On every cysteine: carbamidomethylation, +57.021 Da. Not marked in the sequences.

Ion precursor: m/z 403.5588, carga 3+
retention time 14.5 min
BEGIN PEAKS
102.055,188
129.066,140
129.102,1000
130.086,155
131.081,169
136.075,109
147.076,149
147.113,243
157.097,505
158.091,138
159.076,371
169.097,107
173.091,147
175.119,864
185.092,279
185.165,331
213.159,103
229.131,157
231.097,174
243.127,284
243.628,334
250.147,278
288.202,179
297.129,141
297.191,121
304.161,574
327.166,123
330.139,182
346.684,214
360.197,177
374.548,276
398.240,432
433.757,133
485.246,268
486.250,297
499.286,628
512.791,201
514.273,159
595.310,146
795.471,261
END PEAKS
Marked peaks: {"147.113": "y1 +K", "499.286": "y5", "250.147": "y5 2+", "795.471": "y8 +PAK", "398.240": "y8 2+", "433.757": "y9 2+ +A", "512.791": "y11 2+ +SA", "374.548": "y12 3+ +P", "185.092": "b2 +SP", "129.102": "y1-H2O", "130.086": "y1-NH3", "157.097": "a2", "297.191": "int. PAK", "327.166": "int. PSAA"}
Candidates:
#1 SPSAAPAKPPASK	probable
PTMs: none; Elemental formula: C53H89N15O17; Theoretical neutral mass: 1207.6561 Da; Matched intensity: 43%; Bonds covered: 6 of 12; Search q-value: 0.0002; Residues the ladder does not order: S3-A4, P6-K8, P9-S12

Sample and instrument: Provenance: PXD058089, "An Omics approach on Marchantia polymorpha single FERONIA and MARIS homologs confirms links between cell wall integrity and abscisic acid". The biological material was derived from Marchantia polymorpha. Sample conditions: run type: fraction series; material: thallus with rhizoids; pooled conditions: Tak-1, Tak-2, Mpfer-1, Mpmri-1; extract: strong cation exchange fractionation; fraction: SCX fraction 6. Cleaved with trypsin. Peptides were fragmented with HCD and the spectra were recorded on Q Exactive Plus.